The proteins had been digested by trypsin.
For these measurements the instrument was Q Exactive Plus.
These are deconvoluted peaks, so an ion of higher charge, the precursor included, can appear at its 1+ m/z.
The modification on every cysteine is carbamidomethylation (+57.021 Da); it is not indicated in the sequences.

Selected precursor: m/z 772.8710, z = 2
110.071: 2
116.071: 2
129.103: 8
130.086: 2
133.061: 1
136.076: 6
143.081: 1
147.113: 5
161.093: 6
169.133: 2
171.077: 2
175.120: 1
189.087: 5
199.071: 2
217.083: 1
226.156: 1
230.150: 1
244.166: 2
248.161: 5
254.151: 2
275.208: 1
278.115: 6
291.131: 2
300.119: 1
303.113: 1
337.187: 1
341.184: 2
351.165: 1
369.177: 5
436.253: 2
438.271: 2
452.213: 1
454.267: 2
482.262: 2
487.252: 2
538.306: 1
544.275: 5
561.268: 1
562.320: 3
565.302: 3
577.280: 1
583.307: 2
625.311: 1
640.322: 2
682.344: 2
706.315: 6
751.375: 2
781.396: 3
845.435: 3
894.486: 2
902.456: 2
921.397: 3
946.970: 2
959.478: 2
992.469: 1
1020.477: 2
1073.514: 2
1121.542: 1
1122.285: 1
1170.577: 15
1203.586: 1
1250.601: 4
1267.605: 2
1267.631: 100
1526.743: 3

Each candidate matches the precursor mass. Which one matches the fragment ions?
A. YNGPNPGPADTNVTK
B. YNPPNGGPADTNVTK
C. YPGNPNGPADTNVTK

Option B.

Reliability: secure, 99%
Peak assignments:
- 129.103: y1-H2O
- 130.086: y1-NH3
- 136.076: imm Y
- 147.113: y1
- 189.087: internal DT-CO
- 199.071: internal DT-H2O
- 217.083: internal DT
- 230.150: y2-H2O
- 248.161: y2
- 278.115: b2
- 562.320: y5
- 577.280: y12-NH3 2+
- 625.311: y13-H2O 2+
- 845.435: y8
- 902.456: y9
- 959.478: y10
- 1073.514: y11
- 1170.577: y12
- 1250.601: y13-NH3
- 1267.631: y13